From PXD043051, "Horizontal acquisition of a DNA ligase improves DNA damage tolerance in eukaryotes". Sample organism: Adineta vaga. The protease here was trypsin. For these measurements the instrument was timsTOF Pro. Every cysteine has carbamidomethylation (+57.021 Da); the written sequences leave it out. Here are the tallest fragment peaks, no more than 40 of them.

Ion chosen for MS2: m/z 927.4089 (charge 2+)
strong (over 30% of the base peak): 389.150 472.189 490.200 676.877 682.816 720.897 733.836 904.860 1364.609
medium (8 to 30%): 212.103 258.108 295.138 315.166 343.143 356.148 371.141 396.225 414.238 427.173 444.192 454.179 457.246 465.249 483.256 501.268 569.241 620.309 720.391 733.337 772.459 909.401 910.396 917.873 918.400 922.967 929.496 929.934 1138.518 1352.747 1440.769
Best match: EQMTPEEQNFYYFK, very likely, 90%
Modified residues: none
Elemental formula: C85H116N18O27S
Monoisotopic mass: 1852.7978 Da
Matched intensity: 52%
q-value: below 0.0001
Order taken from the database: E1-Q2, P5-E6, E7-F10, Y12-K14
Assignments: {"682.816": "y(10) 2+", "1364.609": "y(10)", "472.189": "b(4)-H2O", "490.200": "b(4)", "389.150": "b(3)", "733.836": "y(11) 2+ iso1", "371.141": "b(3)-H2O", "733.337": "y(11) 2+", "918.400": "precursor-H2O 2+", "258.108": "b(2)", "620.309": "y(4)", "457.246": "y(3)", "1138.518": "y(8)", "356.148": "int. PEE", "569.241": "b(5)-H2O"}